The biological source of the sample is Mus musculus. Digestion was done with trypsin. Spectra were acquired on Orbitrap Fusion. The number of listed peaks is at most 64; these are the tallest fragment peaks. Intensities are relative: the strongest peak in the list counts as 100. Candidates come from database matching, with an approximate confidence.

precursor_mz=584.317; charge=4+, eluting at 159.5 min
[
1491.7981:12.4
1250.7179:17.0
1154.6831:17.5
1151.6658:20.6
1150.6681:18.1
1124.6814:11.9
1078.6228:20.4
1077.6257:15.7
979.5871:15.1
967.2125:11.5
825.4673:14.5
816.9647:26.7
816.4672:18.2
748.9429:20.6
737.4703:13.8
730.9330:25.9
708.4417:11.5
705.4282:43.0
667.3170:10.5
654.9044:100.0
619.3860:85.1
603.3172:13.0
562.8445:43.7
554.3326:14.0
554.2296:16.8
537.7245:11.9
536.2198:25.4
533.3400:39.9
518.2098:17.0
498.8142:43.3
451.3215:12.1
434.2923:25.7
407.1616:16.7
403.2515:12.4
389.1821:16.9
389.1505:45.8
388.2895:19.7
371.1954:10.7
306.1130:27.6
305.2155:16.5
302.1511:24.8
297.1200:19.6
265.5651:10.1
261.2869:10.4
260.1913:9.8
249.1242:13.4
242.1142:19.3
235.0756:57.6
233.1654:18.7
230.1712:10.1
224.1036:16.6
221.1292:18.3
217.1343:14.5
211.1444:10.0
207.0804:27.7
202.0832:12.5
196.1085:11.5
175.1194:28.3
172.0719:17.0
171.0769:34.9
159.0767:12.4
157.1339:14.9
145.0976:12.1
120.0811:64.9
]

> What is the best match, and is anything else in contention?
M(ox)SATFIGNSTAIQELFK(tmtpro)R
Reliability: near certain

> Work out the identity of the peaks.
{"imm. F": 120.0811, "internal SA": 159.0767, "b2-CH4SO": 171.0769, "internal GN": 172.0719, "y1": 175.1194, "internal NS": 202.0832, "a2": 207.0804, "internal TF-CO": 221.1292, "b2": 235.0756, "b3-CH4SO": 242.1142, "internal TF": 249.1242, "intact tag": 305.2155, "b3": 306.1130, "internal IQE": 371.1954, "b4-H2O": 389.1505, "b4": 407.1616, "y4(2+)": 434.2923, "y5(2+)": 498.8142, "b5-H2O": 536.2198, "b5": 554.2296, "y6-NH3(2+)": 554.3326, "y6(2+)": 562.8445, "b6-CH4SO": 603.3172, "y7(2+)": 619.3860, "y8(2+)": 654.9044, "b6": 667.3170, "y9(2+)": 705.4282, "y3-NH3": 737.4703, "y10(2+)": 748.9429, "y12-H2O(2+)": 825.4673, "y5-NH3": 979.5871, "y6": 1124.6814}

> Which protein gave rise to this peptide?
Tubulin beta-4B chain (Tubb4b, P68372), residues 363 to 380; number of other genes with the same peptide: 2.

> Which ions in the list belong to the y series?
y1, y4, y5, y6, y7, y8, y9 and y10.

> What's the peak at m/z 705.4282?
The identity of the m/z 705.4282 peak is y9(2+): the last 9 residues (TAIQELFKR), charge 2+.

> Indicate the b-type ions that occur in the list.
b2, b3, b4, b5 and b6.